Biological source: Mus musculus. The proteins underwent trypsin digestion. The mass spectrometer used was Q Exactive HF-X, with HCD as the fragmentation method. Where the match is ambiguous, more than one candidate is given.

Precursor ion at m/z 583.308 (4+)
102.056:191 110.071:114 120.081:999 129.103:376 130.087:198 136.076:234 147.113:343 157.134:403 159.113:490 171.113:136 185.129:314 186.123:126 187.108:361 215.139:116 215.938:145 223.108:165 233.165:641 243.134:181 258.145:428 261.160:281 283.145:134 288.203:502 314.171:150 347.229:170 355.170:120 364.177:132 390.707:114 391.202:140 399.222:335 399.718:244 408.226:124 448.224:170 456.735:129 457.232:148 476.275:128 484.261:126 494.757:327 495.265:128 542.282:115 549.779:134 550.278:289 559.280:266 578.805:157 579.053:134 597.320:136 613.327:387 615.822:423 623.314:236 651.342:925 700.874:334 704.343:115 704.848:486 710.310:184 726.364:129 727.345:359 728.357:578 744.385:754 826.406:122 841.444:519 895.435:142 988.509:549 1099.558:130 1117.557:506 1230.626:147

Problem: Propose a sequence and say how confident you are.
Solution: QMKLENVSVALEFLDHESIK (very high, 99%)

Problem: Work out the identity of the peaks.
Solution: [(147.113, "y1"), (347.229, "y3"), (476.275, "y4"), (613.327, "y5"), (728.357, "y6"), (841.444, "y7"), (988.509, "y8"), (494.757, "y8++"), (1117.557, "y9"), (559.280, "y9++"), (1230.626, "y10"), (615.822, "y10++"), (651.342, "y11++"), (700.874, "y12++"), (129.103, "y1-H2O"), (130.087, "y1-NH3"), (550.278, "y9-H2O++"), (484.261, "b4-NH3"), (726.364, "b6-H2O"), (727.345, "b6-NH3"), (364.177, "b6-NH3++"), (826.406, "b7-NH3"), (456.735, "b8-H2O++"), (457.232, "b8-NH3++"), (542.282, "b10-NH3++"), (578.805, "prec-H2O++++"), (579.053, "prec-NH3++++"), (157.134, "int. AL-CO"), (159.113, "int. VS-CO"), (171.113, "int. VA"), (185.129, "int. AL"), (187.108, "int. VS"), (215.139, "int. LE-CO"), (233.165, "int. FL-CO"), (243.134, "int. LE"), (258.145, "int. SVA"), (261.160, "int. FL"), (314.171, "int. ALE"), (102.056, "imm(E)"), (110.071, "imm(H)"), (120.081, "imm(F)")]

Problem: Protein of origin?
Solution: Filamin-B (Flnb, Q80X90), residues 74 to 93.

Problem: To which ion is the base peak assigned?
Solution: You are looking at imm(F) at m/z 120.081, which corresponds to the immonium ion of phenylalanine.

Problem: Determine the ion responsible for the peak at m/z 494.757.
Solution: The signal at m/z 494.757 corresponds to y8++, namely the last 8 residues (FLDHESIK), charge 2+.

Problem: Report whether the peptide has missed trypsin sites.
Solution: The peptide has 1, after K3.